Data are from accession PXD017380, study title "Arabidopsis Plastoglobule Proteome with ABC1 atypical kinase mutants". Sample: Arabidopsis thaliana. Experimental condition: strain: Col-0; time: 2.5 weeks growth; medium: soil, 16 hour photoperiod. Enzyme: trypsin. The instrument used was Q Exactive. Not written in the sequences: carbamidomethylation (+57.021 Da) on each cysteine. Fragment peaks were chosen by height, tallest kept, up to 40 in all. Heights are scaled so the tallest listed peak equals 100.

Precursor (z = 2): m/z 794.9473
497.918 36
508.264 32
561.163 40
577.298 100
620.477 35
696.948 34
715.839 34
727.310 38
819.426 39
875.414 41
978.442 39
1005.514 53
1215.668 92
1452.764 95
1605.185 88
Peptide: LLFPLWELPVM(ox)SK
Assignment confidence: 0.90
Molecular formula: C78H121N15O18S
Error: +4.1 ppm
Bonds covered: 4 of 12
Precursor neutral mass: 1587.880 Da
Residues whose order the peaks leave open: L1-F3, P4-L5, E7-L8, P9-K13
Marked peaks: 577.298 -> y(5); 819.426 -> y(7); 1005.514 -> y(8); 1215.668 -> y(10)